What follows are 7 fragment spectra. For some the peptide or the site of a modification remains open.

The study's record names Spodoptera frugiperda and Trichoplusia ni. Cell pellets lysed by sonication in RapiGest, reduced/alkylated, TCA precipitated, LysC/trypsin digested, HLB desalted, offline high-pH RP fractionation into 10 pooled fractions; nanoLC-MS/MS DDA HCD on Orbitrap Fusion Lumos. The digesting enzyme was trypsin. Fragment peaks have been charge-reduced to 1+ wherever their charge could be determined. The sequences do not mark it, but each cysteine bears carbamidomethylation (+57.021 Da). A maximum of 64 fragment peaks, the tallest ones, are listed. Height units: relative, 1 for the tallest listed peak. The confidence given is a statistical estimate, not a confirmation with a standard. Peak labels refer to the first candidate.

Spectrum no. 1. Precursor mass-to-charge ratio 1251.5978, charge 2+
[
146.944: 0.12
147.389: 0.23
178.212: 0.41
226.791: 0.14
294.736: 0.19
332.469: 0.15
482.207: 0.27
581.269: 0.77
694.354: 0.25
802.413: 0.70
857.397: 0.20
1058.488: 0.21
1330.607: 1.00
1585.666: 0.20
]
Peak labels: 802.41 = y7, 1330.61 = y12, 482.21 = b5, 581.27 = b6, 694.35 = b7, 1058.49 = b10
Best candidate: GSHEAVLYNSIPENGMPQAEVMK via the M+1 peak (confidence 0.90)
Source protein: phenylalanine--tRNA ligase (LOC113496381, A0A7E5VSX5)

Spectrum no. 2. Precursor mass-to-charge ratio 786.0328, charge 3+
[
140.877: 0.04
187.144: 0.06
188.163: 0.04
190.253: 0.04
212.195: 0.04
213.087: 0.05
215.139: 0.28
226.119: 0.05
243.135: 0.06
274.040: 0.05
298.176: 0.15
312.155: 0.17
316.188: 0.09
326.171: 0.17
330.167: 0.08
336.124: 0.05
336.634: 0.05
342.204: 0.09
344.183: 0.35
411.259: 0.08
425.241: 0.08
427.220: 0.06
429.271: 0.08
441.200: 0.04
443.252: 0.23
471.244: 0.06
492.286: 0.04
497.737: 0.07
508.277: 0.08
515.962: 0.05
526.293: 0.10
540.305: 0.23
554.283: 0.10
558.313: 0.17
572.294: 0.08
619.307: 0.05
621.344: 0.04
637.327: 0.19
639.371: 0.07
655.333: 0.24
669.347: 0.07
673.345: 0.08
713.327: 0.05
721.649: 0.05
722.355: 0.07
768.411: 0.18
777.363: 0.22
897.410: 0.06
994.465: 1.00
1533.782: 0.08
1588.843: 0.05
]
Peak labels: 637.33 = y5, 897.41 = y7, 994.47 = y8, 497.74 = y8^2, 336.12 = b3, 326.17 = int LDP, 425.24 = int VLDP
Best candidate: STM(ox)VLDPQTGESVPMEVAYER via the M+1 peak (confidence 0.60); alternatively none of these (confidence 0.40)

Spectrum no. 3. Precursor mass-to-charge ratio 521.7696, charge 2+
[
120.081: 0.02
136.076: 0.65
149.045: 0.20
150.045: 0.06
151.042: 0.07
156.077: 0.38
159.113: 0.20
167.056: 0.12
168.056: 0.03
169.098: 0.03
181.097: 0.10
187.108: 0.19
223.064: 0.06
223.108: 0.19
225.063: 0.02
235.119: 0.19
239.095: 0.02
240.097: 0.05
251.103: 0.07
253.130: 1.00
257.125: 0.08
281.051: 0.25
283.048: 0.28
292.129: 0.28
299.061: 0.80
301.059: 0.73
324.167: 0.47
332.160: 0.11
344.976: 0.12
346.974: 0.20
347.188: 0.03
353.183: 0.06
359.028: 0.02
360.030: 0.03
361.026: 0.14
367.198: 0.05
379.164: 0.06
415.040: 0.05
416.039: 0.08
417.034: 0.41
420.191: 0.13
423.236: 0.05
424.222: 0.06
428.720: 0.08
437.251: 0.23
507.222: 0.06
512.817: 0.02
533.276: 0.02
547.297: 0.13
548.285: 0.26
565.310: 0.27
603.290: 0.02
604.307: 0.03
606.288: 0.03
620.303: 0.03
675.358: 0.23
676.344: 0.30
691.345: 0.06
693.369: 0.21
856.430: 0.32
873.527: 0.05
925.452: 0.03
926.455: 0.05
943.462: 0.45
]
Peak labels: 156.08 = y1, 253.13 = y2, 324.17 = y3, 437.25 = y4, 565.31 = y5, 693.37 = y6, 347.19 = y6^2, 856.43 = y7, 428.72 = y7^2, 943.46 = y8, 187.11 = b2, 606.29 = b5, 235.12 = y2-H2O, 548.29 = y5-NH3, 676.34 = y6-NH3, 925.45 = y8-H2O, 169.10 = b2-H2O, 332.16 = b3-H2O, 159.11 = a2, 223.11 = int SY-CO, 251.10 = int SY, 257.13 = int QQ, 292.13 = int YQ, 379.16 = int SYQ, 420.19 = int YQQ, 507.22 = int SYQQ, 533.28 = int YQQI, 136.08 = Imm-Y
Best candidate: VSYQQIAPH (confidence 0.99)
Precursor mass error: +0.3 ppm | Cleavage: one end was not made by the enzyme

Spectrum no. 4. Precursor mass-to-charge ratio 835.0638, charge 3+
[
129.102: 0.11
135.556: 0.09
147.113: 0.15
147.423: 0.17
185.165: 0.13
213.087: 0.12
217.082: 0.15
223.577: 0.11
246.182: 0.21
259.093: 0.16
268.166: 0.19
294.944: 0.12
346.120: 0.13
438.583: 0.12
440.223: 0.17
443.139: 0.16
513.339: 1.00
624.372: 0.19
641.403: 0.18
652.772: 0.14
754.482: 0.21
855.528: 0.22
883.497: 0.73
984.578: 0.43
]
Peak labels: 147.11 = y1, 246.18 = y2, 513.34 = y5, 641.40 = y6, 754.48 = y7, 855.53 = y8, 984.58 = y9, 129.10 = y1-H2O, 624.37 = y6-NH3, 185.17 = a2, 217.08 = int ES, 259.09 = int EE, 268.17 = int PAV
Best candidate: IVNQEESDEESEEETIQPAVVK via the M+1 peak (confidence 0.90)
Source protein: Nucleolar protein 16 (LOC113498348, A0A7E5W0M4)

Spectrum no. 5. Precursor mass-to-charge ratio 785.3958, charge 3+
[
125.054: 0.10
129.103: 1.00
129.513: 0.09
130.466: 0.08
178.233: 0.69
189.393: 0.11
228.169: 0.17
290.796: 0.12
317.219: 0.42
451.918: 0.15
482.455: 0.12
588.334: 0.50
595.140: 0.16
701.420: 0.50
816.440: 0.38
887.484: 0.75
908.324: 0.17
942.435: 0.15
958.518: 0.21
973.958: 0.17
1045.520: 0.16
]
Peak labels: 317.22 = y3, 588.33 = y6, 701.42 = y7, 816.44 = y8, 887.48 = y9, 958.52 = y10, 228.17 = b2, 129.10 = y1-H2O
Best candidate: VKLEPHSQSGEDSAADLGVDGIK via the M+2 peak (confidence 0.90)
Source protein: Collagen alpha-1(I) chain-like isoform X1 (LOC113498103, A0A7E5VZS5)

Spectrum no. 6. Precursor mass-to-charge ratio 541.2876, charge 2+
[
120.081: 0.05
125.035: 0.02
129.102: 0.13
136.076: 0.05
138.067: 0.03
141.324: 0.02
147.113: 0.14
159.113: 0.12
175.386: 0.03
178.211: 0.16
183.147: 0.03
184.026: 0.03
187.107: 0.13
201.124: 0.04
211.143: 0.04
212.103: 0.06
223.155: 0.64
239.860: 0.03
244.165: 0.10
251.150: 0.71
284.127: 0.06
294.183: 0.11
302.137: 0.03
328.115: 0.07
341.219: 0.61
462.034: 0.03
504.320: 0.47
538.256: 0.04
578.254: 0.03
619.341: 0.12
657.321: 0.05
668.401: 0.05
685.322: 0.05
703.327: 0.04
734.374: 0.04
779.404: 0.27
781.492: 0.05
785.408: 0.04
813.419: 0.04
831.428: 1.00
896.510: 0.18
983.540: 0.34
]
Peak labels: 147.11 = y1, 294.18 = y2, 504.32 = y4, 619.34 = y5, 734.37 = y6, 831.43 = y7, 251.15 = b2, 578.25 = b5, 129.10 = y1-H2O, 813.42 = y7-H2O, 223.16 = a2, 211.14 = int LP, 328.12 = int PN(deam)D, 685.32 = int PN(deam)DPLF, 120.08 = Imm-F
Best candidate: HLPN(deam)DPLFK (confidence 0.99)
Precursor mass error: +0.2 ppm

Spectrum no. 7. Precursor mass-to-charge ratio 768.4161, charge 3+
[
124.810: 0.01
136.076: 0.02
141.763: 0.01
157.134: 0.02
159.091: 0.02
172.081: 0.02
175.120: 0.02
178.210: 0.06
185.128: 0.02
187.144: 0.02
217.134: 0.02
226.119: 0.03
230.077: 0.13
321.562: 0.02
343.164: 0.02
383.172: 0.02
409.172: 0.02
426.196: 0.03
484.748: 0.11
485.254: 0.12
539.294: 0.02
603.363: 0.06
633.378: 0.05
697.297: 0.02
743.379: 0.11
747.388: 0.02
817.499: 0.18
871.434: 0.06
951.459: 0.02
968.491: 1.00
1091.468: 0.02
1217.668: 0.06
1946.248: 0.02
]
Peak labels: 175.12 = y1, 743.38 = y6, 871.43 = y7, 968.49 = y8, 484.75 = y8^2, 185.13 = b2, 603.36 = b6, 817.50 = b8, 951.46 = y8-NH3, 1217.67 = b12-H2O, 157.13 = a2, 226.12 = int PQ, 485.25 = y8^2 isotope
Best candidate: ALPAHLLTPFSSVPQTTQTHR via the M+1 peak (confidence 0.90)
Source protein: Kinesin-like protein (LOC113498683, A0A7E5W254)